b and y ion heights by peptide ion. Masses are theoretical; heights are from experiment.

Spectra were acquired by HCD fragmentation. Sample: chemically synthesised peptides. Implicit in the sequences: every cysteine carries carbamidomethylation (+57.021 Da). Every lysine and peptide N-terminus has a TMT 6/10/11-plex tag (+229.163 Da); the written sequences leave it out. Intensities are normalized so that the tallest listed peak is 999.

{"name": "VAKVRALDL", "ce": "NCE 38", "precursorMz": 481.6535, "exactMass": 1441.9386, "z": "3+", "data": [[132.102, 391, "y1"], [247.129, 434, "y2"], [329.239, 348, "b1"], [379.270, 999, "b3²⁺"], [400.276, 174, "b2"], [428.805, 565, "b4²⁺"], [506.855, 87, "b5²⁺"], [522.342, 87, "y7²⁺"], [542.374, 130, "b6²⁺"], [557.861, 304, "y8²⁺"], [598.916, 43, "b7²⁺"], [686.420, 43, "y6"]]}

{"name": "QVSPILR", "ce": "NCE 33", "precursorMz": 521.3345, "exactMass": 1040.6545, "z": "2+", "data": [[175.119, 999, "y1"], [288.203, 50, "y2"], [358.229, 410, "b1"], [401.287, 20, "y3"], [457.297, 250, "b2"], [498.340, 130, "y4"], [544.329, 450, "b3"], [585.372, 190, "y5"], [641.382, 20, "b4"], [684.440, 290, "y6"], [754.466, 719, "b5"], [867.550, 340, "b6"]]}

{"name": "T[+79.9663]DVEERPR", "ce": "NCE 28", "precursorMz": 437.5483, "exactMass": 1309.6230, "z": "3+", "data": [[175.119, 40, "y1"], [214.640, 110, "y3²⁺"], [272.172, 60, "y2"], [279.161, 789, "y4²⁺"], [343.683, 90, "y5²⁺"], [393.217, 999, "y6²⁺"], [450.730, 90, "y7²⁺"], [526.211, 240, "b2"], [557.315, 10, "y4"], [568.763, 20, "b7²⁺"], [625.280, 60, "b3"], [754.322, 100, "b4"], [883.365, 10, "b5"]]}

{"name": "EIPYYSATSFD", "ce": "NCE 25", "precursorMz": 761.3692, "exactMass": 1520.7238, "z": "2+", "data": [[281.113, 866, "y2"], [359.213, 83, "b1"], [368.145, 233, "y3"], [469.193, 216, "y4"], [472.297, 516, "b2"], [540.230, 83, "y5"], [627.262, 67, "y6"], [732.413, 799, "b4"], [895.476, 999, "b5"], [982.508, 516, "b6"], [1050.442, 100, "y9"], [1053.545, 682, "b7"], [1154.593, 483, "b8"], [1241.625, 383, "b9"]]}

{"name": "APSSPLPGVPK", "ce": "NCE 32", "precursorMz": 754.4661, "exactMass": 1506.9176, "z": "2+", "data": [[301.207, 490, "b1"], [363.739, 50, "y5²⁺"], [376.276, 50, "y1"], [398.260, 20, "b2"], [468.808, 10, "y7²⁺"], [473.328, 999, "y2"], [485.292, 60, "b3"], [572.324, 190, "b4"], [604.366, 100, "y10²⁺"], [629.418, 40, "y4"], [726.471, 599, "y5"], [782.461, 310, "b6"], [839.555, 20, "y6"], [936.608, 170, "y7"], [1023.640, 30, "y8"], [1035.604, 280, "b9"], [1110.672, 20, "y9"], [1207.725, 230, "y10"]]}

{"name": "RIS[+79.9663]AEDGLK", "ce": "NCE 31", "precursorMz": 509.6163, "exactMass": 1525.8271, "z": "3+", "data": [[193.639, 230, "b1²⁺"], [245.184, 50, "y2²⁺"], [250.181, 60, "b2²⁺"], [333.681, 110, "b3²⁺"], [376.276, 999, "y1"], [386.271, 90, "b1"], [433.720, 210, "b5²⁺"], [489.360, 190, "y2"], [491.234, 250, "b6²⁺"], [519.745, 30, "b7²⁺"], [546.381, 879, "y3"], [661.408, 370, "y4"], [790.451, 90, "y5"], [861.488, 170, "y6"]]}

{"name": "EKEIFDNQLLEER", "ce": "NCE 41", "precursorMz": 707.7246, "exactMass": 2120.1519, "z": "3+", "data": [[175.119, 819, "y1"], [304.162, 759, "y2"], [358.739, 130, "b2²⁺"], [359.213, 230, "b1"], [423.260, 929, "b3²⁺"], [433.204, 120, "y3"], [479.802, 430, "b4²⁺"], [546.288, 190, "y4"], [553.337, 210, "b5²⁺"], [610.850, 999, "b6²⁺"], [659.372, 260, "y5"], [667.871, 519, "b7²⁺"], [716.471, 30, "b2"], [731.901, 529, "b8²⁺"], [787.431, 100, "y6"], [788.443, 100, "b9²⁺"], [845.513, 120, "b3"], [881.980, 50, "y12²⁺"], [901.474, 669, "y7"], [909.506, 20, "b11²⁺"], [958.597, 40, "b4"], [974.027, 70, "b12²⁺"], [1016.501, 150, "y8"], [1105.666, 30, "b5"], [1163.569, 190, "y9"], [1220.693, 60, "b6"], [1276.653, 100, "y10"], [1334.736, 50, "b7"], [1405.696, 60, "y11"]]}

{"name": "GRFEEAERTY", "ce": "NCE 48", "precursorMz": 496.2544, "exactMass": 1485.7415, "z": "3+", "data": [[182.081, 672, "y1"], [222.150, 491, "b2²⁺"], [283.129, 295, "y2"], [287.192, 377, "b1"], [295.684, 49, "b3²⁺"], [360.206, 491, "b4²⁺"], [424.727, 999, "b5²⁺"], [439.230, 377, "y3"], [443.293, 49, "b2"], [460.245, 393, "b6²⁺"], [524.767, 508, "b7²⁺"], [568.273, 229, "y4"], [590.361, 33, "b3"], [639.310, 459, "y5"], [719.404, 49, "b4"], [768.352, 328, "y6"], [848.446, 115, "b5"], [897.395, 115, "y7"], [1044.463, 82, "y8"], [1048.526, 65, "b7"]]}

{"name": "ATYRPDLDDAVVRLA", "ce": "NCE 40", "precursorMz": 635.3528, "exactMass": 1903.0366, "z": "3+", "data": [[203.139, 130, "y2"], [301.207, 180, "b1"], [361.213, 300, "b4²⁺"], [402.255, 260, "b2"], [458.309, 160, "y4"], [467.253, 949, "b6²⁺"], [523.795, 70, "b7²⁺"], [557.377, 150, "y5"], [565.318, 170, "b3"], [581.309, 340, "b8²⁺"], [628.414, 699, "y6"], [638.822, 999, "b9²⁺"], [674.341, 659, "b10²⁺"], [723.875, 300, "b11²⁺"], [743.441, 490, "y7"], [773.409, 120, "b12²⁺"], [858.468, 200, "y8"], [971.552, 390, "y9"], [1086.579, 110, "y10"], [1183.632, 260, "y11"]]}

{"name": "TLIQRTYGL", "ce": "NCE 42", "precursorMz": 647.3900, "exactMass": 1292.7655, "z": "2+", "data": [[132.102, 120, "y1"], [189.123, 200, "y2"], [331.218, 589, "b1"], [352.187, 60, "y3"], [421.276, 230, "b5²⁺"], [444.302, 999, "b2"], [453.234, 20, "y4"], [471.800, 70, "b6²⁺"], [553.332, 60, "b7²⁺"], [557.386, 929, "b3"], [581.843, 90, "b8²⁺"], [609.336, 120, "y5"], [685.445, 370, "b4"], [737.394, 160, "y6"], [850.478, 190, "y7"], [963.562, 170, "y8"]]}

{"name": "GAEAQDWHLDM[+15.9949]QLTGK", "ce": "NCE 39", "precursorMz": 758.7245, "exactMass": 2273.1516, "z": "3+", "data": [[287.192, 50, "b1"], [358.229, 70, "b2"], [376.276, 150, "y1"], [433.297, 380, "y2"], [487.271, 230, "b3"], [534.345, 519, "y3"], [558.308, 150, "b4"], [562.770, 310, "b8²⁺"], [619.312, 70, "b9²⁺"], [644.350, 30, "y9²⁺"], [647.429, 240, "y4"], [676.825, 230, "b10²⁺"], [686.367, 140, "b5"], [737.390, 50, "y10²⁺"], [750.343, 20, "b11²⁺"], [775.488, 80, "y5"], [801.394, 999, "b6"], [814.372, 20, "b12²⁺"], [922.523, 20, "y6"], [987.473, 300, "b7"], [1037.550, 40, "y7"], [1124.532, 30, "b8"], [1150.634, 20, "y8"]]}

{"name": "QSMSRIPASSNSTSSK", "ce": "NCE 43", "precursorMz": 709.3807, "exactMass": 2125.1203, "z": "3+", "data": [[358.229, 565, "b1"], [376.276, 709, "y1"], [410.221, 999, "b5²⁺"], [445.261, 536, "b2"], [463.308, 637, "y2"], [550.340, 854, "y3"], [576.301, 637, "b3"], [651.387, 434, "y4"], [663.333, 333, "b4"], [694.861, 290, "b11²⁺"], [738.419, 507, "y5"], [819.434, 275, "b5"], [852.462, 333, "y6"], [875.933, 101, "b15²⁺"], [884.957, 348, "y15²⁺"], [932.518, 116, "b6"], [939.494, 145, "y7"], [1026.526, 203, "y8"], [1097.564, 145, "y9"], [1194.616, 420, "y10"]]}